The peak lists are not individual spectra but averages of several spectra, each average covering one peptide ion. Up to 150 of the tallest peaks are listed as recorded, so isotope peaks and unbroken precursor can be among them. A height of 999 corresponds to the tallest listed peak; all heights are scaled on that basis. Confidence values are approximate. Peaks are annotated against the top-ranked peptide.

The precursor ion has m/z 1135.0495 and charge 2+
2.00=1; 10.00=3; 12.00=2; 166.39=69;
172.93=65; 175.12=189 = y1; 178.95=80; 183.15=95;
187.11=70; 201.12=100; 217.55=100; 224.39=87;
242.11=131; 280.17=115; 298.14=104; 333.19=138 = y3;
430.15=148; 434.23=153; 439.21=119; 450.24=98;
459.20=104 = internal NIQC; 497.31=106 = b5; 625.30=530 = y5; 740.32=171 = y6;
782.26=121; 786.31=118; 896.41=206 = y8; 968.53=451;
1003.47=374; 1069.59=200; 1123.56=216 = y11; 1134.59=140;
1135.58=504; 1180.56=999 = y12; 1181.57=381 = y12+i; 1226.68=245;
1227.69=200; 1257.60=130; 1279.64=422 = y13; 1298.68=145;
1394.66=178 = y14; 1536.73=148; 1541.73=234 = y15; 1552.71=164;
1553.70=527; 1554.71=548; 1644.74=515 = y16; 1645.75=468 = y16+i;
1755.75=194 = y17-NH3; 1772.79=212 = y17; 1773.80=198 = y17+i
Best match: LGVNIQCFDVGGGLGVDYEGTR
Confidence in the match: firm, 99%
Mods: none
Formula: C98H153N27O33S
Theoretical neutral mass: 2268.0845 Da
Protein match: Biosynthetic arginine decarboxylase (speA, P21170)
Protein positions: 300-321
Order taken from the database: L1-I5, G12-L14, G15-V16, Y18-E19, G20-T21

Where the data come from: Source species: Escherichia coli. Fragmentation mode: HCD.